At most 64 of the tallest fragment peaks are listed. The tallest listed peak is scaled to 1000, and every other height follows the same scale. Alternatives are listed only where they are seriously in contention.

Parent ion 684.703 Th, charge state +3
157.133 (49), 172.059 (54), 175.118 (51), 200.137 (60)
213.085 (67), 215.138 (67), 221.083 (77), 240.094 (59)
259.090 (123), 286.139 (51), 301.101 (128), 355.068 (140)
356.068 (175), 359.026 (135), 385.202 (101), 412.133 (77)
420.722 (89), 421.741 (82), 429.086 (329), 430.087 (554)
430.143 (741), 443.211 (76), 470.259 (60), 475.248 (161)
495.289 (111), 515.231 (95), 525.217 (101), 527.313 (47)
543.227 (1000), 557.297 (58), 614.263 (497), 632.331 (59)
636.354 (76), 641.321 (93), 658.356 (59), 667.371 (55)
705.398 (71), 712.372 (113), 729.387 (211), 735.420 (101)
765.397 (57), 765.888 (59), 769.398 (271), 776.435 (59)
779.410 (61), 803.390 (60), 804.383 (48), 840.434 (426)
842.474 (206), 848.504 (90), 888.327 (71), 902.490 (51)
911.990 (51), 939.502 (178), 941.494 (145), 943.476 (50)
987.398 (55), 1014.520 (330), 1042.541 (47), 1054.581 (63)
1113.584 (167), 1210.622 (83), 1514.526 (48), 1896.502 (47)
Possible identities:
- (cam)-IPNIYAIGDVVAGPM(ox)LAHK (80%)
- (cam)-IPNIYAIGDVVAGP(ox)MLAHK (5%)
Neutral mass: 2051.087 Da
Peaks accounted for under the best match: 286.139 -> IGD internal | 385.202 -> y7(2+) | 420.722 -> y8(2+) | 470.259 -> y9(2+) | 495.289 -> b4 | 641.321 -> b5-NH3 | 658.356 -> b5 | 705.398 -> y7-CH4SO | 712.372 -> y6 | 729.387 -> b6 | 769.398 -> y7 | 776.435 -> y8-CH4SO | 779.410 -> y15(2+) | 840.434 -> y8 | 842.474 -> b7 | 939.502 -> y9 | 941.494 -> y18(2+) | 1014.520 -> b9 | 1113.584 -> b10 | 1210.622 -> y12

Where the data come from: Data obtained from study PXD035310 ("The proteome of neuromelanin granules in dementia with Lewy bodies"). Sample: Homo sapiens. Digestion was done with trypsin. Fragmentation was carried out by HCD, with Orbitrap Fusion Lumos as the instrument.